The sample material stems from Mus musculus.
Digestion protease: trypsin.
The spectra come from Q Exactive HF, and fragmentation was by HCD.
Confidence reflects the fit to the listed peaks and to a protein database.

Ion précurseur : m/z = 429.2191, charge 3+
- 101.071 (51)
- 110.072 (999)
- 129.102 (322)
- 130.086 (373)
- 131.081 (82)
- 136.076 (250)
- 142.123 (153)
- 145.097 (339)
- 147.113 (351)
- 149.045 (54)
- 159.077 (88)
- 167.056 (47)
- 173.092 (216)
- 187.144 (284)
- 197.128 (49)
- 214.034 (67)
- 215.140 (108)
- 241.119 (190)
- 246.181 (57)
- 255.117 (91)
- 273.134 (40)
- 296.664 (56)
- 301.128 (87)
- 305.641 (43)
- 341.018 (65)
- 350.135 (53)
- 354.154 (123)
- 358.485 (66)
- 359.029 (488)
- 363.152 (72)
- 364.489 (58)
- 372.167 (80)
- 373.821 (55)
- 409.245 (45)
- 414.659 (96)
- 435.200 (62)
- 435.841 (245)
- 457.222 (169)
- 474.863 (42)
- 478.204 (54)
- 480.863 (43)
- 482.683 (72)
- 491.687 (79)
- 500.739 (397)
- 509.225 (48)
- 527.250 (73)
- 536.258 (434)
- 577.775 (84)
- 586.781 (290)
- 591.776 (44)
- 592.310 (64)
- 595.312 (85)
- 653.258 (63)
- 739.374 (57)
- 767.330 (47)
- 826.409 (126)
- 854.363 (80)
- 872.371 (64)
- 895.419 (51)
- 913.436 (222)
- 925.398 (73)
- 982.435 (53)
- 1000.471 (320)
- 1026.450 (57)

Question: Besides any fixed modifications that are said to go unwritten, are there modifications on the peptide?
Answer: No modification to report.

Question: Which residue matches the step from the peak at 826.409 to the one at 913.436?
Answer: The observed gap, 87.027, agrees with the residue mass of serine (S), 87.032.

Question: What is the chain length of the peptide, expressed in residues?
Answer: Residues: 12.

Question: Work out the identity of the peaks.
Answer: {"147.11": "y1 +K", "592.31": "y5", "739.37": "y6 +F", "826.41": "y7 +S", "913.44": "y8 +S", "457.22": "y8++", "1000.47": "y9 +S", "500.74": "y9++", "536.26": "y10++ +A", "586.78": "y11++ +T", "215.14": "b2 +IT", "129.10": "y1-H2O", "130.09": "y1-NH3", "527.25": "y10-H2O++", "577.78": "y11-H2O++", "197.13": "b2-H2O", "187.14": "a2"}

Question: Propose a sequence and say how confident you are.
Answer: {"ITASSSFRSSDK": 0.99}

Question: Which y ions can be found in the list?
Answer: y1, y5, y6, y7, y8, y9, y10 and y11.

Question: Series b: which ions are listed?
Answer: b2.

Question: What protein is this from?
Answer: Endophilin-A2 (Sh3gl1, Q62419), residues 283 to 294.